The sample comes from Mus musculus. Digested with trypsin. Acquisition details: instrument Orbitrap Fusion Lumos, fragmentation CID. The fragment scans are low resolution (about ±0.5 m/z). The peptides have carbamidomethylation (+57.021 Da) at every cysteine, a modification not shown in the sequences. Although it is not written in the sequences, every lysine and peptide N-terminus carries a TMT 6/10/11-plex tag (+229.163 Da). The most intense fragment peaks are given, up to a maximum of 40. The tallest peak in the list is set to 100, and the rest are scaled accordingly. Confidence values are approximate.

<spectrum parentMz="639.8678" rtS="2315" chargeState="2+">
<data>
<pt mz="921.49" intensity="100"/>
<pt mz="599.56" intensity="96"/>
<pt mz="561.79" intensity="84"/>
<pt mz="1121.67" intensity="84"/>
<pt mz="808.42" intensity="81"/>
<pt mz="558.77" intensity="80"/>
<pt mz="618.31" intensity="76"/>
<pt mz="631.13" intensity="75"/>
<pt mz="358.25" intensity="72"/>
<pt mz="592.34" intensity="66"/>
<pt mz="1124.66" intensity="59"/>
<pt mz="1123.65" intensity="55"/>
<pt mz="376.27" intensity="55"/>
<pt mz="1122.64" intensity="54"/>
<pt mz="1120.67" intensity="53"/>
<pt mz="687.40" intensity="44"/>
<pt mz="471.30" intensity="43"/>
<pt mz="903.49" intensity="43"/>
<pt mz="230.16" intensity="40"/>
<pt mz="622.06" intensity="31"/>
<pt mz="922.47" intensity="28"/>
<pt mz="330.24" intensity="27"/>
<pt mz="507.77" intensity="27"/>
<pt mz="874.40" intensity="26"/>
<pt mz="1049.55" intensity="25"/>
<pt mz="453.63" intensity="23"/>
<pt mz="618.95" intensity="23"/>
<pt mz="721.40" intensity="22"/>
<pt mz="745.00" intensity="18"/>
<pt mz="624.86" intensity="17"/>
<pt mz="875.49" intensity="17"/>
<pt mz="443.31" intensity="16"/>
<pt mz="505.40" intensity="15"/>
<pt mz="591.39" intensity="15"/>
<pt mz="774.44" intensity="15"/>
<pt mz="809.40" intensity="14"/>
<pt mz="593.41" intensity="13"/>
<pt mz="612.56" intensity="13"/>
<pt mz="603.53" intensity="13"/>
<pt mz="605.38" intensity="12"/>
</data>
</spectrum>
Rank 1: QLSESEK (confidence 99%)
Precursor mass error: -1.7 ppm; Matched intensity: 44%; Cleavages seen: 6 of 6; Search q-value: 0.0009; Protein's organism: Mus musculus; Residues whose order the peaks leave open: none
Ions assigned: 921.49 = y6; 808.42 = y5; 631.13 = precursor-H2O^2; 358.25 = b1; 592.34 = y3; 376.27 = y1; 687.40 = b4; 471.30 = b2; 903.49 = b6; 922.47 = y6 iso1; 330.24 = a1; 721.40 = y4; 443.31 = a2; 505.40 = y2; 774.44 = b5; 809.40 = y5 iso1; 593.41 = y3 iso1